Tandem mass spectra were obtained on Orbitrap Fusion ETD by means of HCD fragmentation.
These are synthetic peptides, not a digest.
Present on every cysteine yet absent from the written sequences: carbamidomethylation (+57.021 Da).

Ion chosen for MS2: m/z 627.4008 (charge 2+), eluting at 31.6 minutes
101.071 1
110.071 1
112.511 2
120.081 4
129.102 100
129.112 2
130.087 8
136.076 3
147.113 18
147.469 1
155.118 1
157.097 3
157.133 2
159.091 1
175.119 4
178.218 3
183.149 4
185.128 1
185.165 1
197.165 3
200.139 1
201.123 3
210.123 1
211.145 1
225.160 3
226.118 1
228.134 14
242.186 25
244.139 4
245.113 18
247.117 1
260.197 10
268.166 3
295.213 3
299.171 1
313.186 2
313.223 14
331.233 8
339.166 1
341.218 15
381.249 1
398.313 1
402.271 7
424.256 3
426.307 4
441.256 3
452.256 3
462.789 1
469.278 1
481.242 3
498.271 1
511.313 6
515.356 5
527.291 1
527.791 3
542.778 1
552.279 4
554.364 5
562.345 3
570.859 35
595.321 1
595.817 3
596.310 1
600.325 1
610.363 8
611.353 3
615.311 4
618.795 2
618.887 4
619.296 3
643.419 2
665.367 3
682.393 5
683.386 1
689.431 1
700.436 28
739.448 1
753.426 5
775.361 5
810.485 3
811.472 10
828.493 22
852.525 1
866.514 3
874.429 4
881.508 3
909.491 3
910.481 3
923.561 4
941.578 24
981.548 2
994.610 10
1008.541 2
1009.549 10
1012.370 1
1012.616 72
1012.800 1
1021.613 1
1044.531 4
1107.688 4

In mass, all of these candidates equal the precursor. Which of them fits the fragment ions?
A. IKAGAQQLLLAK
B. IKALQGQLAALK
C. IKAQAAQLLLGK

B - IKALQGQLAALK. Compare the matched b and y ions: 11 for A, 20 for B and 9 for C.

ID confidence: 99%
Annotation:
ion	m/z
y_1-H2O	129.10
y_10	1012.62
y_11++	570.86
y_7	700.44
b_2	242.19
y_9	941.58
y_8	828.49
y_1	147.11
b_3	313.22
y_2	260.20
b_10	994.61
y_8-NH3	811.47
y_3	331.23
y_1-NH3	130.09
y_4	402.27
b_5	554.36
y_5	515.36
b_11	1107.69
prec-NH3++	618.89
b_9	923.56
b_4	426.31
b_2-NH3	225.16
y_11-NH3++	562.35
b_3-H2O	295.21
int(AL-CO)	157.13
int(ALQ)	313.19
y_6	643.42
b_8	852.53
b_7	739.45
a_4	398.31
Q immonium	101.07
int(AL)	185.13
int(KA)	200.14
int(LQG)	299.17